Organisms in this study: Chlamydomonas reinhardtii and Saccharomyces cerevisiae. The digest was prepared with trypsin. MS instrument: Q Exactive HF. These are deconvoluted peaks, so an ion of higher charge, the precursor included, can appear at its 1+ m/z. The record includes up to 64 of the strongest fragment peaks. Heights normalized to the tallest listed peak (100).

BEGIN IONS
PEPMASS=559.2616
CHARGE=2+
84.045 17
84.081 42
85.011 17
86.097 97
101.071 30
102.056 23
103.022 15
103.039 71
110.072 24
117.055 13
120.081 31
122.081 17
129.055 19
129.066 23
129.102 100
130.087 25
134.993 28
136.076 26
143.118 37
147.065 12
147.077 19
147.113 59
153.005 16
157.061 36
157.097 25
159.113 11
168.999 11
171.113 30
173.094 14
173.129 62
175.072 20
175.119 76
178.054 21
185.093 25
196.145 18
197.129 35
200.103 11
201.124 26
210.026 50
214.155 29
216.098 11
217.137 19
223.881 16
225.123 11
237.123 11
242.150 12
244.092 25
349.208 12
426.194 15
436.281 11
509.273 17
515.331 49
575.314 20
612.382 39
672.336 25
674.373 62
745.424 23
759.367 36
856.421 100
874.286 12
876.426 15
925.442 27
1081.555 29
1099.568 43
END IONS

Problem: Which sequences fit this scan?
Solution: SSSPSYSQFK
P(correct): 99%
Other candidates: none

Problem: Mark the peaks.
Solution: 147.11: y1, 509.27: y4, 672.34: y5, 759.37: y6, 856.42: y7, 175.07: b2, 129.10: y1-H2O, 130.09: y1-NH3, 925.44: y8-H2O, 157.06: b2-H2O, 244.09: b3-H2O, 147.08: a2, 84.05: imm Q-NH3, 84.08: imm K-NH3, 101.07: imm Q, 120.08: imm F, 136.08: imm Y

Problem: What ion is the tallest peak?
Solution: m/z 856.421 is labelled y7, which refers to the last 7 residues (PSYSQFK), charge 1+.

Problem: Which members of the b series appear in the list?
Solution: b2.

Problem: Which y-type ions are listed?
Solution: y1, y4, y5, y6 and y7.

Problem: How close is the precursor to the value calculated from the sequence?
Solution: Referenced to the computed m/z of 559.2617, the error is -0.1 ppm.